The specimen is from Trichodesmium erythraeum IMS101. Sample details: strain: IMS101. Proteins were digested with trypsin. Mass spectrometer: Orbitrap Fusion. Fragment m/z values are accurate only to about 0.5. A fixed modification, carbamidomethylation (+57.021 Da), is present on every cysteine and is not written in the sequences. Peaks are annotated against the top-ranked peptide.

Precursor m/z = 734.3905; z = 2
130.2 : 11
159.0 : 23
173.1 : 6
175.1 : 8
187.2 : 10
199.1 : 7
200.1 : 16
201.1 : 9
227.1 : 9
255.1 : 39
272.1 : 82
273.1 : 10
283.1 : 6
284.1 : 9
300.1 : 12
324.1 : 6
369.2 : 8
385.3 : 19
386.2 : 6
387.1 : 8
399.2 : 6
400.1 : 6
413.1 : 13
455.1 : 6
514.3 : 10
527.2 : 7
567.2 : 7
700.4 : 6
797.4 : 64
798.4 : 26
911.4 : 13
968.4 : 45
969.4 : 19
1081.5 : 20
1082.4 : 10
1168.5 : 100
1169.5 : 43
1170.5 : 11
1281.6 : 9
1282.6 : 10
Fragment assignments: 175.1: y1 | 255.1: y2-NH3 | 272.1: y2 or a2 | 283.1: b2-NH3 | 300.1: b2 | 369.2: b3-H2O | 385.3: y3 | 386.2: y3 isotope | 387.1: b3 | 399.2: y6^2 | 514.3: y4 | 700.4: y5 | 797.4: y6 | 798.4: y6 isotope | 911.4: y7 | 968.4: y8 | 969.4: y8 isotope | 1081.5: y9 | 1082.4: y9 isotope | 1168.5: y10 | 1169.5: y10 isotope | 1281.6: y11
Likeliest peptide: WLSLGNPWEIPR, probability 99%
Modified residues: none
Precursor mass error: -0.4 ppm
Matched intensity: 76%
Bonds covered: 10 of 11
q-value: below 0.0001
Protein's organism: Trichodesmium erythraeum
Order taken from the database: I10-P11